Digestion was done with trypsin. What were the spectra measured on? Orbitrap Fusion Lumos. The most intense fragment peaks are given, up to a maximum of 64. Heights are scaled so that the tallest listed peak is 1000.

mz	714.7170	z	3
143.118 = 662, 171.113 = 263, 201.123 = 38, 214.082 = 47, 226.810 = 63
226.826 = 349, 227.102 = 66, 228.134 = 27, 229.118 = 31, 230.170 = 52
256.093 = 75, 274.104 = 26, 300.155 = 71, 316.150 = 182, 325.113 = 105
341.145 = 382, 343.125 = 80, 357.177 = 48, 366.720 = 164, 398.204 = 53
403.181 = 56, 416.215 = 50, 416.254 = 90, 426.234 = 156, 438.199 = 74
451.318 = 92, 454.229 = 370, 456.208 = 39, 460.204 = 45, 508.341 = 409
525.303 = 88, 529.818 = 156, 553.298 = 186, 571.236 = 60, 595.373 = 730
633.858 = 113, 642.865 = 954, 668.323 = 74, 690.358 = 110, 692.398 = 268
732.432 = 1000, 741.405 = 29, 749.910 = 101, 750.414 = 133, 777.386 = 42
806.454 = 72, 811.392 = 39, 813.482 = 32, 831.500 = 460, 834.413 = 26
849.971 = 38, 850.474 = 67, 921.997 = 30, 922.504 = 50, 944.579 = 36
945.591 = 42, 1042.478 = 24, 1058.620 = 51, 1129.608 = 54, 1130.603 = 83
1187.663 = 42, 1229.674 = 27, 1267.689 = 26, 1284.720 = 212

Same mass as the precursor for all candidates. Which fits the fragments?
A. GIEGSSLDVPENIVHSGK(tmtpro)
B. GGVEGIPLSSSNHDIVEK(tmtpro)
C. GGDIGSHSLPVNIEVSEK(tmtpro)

A, sequence GIEGSSLDVPENIVHSGK(tmtpro). Looking at matched b and y ions, we get 21 for A, 1 for B and 1 for C.

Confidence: 99%
Fragment matches: {"451.318": "y(1)", "508.341": "y(2)", "595.373": "y(3)", "732.432": "y(4)", "366.720": "y(4)++", "831.500": "y(5)", "416.254": "y(5)++", "944.579": "y(6)", "1058.620": "y(7)", "529.818": "y(7)++", "1187.663": "y(8)", "1284.720": "y(9)", "642.865": "y(9)++", "692.398": "y(10)++", "749.910": "y(11)++", "806.454": "y(12)++", "849.971": "y(13)++", "921.997": "y(15)++", "171.113": "b(2)", "300.155": "b(3)", "357.177": "b(4)", "813.482": "y(5)-H2O", "1267.689": "y(9)-NH3", "633.858": "y(9)-H2O++", "741.405": "y(11)-NH3++", "143.118": "a(2)", "201.123": "int(SL)", "227.102": "int(PE)", "228.134": "int(NI)", "229.118": "int(LD)", "256.093": "int(EGS-H2O)", "274.104": "int(EGS)", "316.150": "int(SLD)", "341.145": "int(PEN)", "403.181": "int(SSLD)", "454.229": "int(PENI)", "553.298": "int(PENIV)", "690.358": "int(PENIVH)", "750.414": "y(11)++ isotope", "850.474": "y(13)++ isotope", "922.504": "y(15)++ isotope"}